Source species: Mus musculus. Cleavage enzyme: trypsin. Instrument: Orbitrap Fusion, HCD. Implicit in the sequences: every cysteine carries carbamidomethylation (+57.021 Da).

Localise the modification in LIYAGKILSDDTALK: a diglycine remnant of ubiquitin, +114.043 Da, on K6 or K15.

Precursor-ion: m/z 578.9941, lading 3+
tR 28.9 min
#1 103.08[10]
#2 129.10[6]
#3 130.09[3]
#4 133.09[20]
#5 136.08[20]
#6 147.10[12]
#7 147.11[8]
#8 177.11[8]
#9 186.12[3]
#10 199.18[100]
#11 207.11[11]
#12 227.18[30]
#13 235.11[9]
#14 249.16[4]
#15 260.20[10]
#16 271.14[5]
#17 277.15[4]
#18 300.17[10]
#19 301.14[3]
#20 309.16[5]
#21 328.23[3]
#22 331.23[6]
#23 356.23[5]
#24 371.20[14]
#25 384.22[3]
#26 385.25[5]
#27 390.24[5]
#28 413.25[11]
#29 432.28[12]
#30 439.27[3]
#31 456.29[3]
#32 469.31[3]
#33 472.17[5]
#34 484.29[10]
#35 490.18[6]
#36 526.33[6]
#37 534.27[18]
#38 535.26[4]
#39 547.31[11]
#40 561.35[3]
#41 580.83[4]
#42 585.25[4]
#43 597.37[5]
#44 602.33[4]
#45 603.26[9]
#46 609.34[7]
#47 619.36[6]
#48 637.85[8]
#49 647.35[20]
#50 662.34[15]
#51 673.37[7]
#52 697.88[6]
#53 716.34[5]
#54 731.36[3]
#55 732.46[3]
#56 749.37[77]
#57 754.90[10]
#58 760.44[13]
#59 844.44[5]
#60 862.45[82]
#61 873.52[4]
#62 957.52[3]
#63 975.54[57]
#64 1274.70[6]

The observation of y(7) at 749.37, y(8) at 862.45 and y(9) at 975.54 is consistent with K6 and inconsistent with K15. Modified at K6: LIYAGK[GG]ILSDDTALK.

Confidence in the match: confident, 99%
Assignments:
147.11: y(1) +K
260.20: y(2) +L
331.23: y(3) +A
432.28: y(4) +T
547.31: y(5) +D
662.34: y(6) +D
749.37: y(7) +S
862.45: y(8) +L
975.54: y(9) +I
609.34: y(10)^2 +K[GG]
1274.70: y(11) +G
637.85: y(11)^2
673.37: y(12)^2 +A
754.90: y(13)^2 +Y
227.18: b(2) +LI
390.24: b(3) +Y
760.44: b(6) +AGK[GG]
873.52: b(7) +I
129.10: y(1)-H2O
130.09: y(1)-NH3
731.36: y(7)-H2O
844.44: y(8)-H2O
957.52: y(9)-H2O
199.18: a(2)
207.11: int YA-CO
235.11: int YA
249.16: int IY-CO
277.15: int IY
300.17: int GK[GG]
328.23: int K[GG]I-CO
356.23: int K[GG]I
371.20: int AGK[GG]
413.25: int GK[GG]I
469.31: int K[GG]IL
484.29: int AGK[GG]I
526.33: int GK[GG]IL
534.27: int YAGK[GG]
136.08: immonium Y